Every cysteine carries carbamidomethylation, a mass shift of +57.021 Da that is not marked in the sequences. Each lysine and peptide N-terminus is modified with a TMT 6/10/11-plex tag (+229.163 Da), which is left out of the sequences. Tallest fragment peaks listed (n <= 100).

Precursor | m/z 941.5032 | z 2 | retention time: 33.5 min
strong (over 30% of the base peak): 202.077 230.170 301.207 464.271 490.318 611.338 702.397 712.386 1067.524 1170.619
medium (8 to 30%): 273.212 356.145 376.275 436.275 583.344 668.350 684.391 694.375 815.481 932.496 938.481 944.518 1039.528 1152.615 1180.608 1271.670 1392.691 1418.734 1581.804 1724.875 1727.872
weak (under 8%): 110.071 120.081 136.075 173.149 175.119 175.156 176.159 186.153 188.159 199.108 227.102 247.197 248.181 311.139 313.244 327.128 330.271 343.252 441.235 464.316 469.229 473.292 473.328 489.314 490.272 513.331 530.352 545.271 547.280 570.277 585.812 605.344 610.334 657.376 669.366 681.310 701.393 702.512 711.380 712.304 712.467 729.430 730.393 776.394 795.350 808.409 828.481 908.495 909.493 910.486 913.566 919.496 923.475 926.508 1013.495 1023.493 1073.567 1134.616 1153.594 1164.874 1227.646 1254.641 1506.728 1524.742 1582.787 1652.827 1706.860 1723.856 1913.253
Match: AYFTPEELPDNK - 99%
Calculated monoisotopic mass: 1880.9926 Da | Error: -0.4 ppm | Bonds covered: 11 of 11 | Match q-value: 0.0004 | Cleavage: one end was not made by the enzyme
Assigned peaks:
376.275	y1
490.318	y2
605.344	y3
702.397	y4
815.481	y5
944.518	y6
1073.567	y7
1170.619	y8
585.812	y8++
1271.670	y9
1418.734	y10
1581.804	y11
301.207	b1
464.271	b2
611.338	b3
712.386	b4
938.481	b6
1067.524	b7
1180.608	b8
1392.691	b10
1506.728	b11
473.292	y2-NH3
684.391	y4-H2O
926.508	y6-H2O
1152.615	y8-H2O
1153.594	y8-NH3
1254.641	y9-NH3
694.375	b4-H2O
273.212	a1
436.275	a2
583.344	a3
910.486	a6
1039.528	a7
932.496	precursor-H2O++
199.108	internal-TP
227.102	internal-PE
311.139	internal-YF
327.128	internal-PDN
356.145	internal-PEE
469.229	internal-PEEL
681.310	internal-PEELPD
120.081	F immonium
136.075	Y immonium
230.170	tag ion

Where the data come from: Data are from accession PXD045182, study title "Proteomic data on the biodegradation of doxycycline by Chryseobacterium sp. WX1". The sample was prepared from Chryseobacterium sp. P567. Peptides were produced with trypsin as the protease. Precursors were fragmented using HCD; instrument: Orbitrap Exploris 480.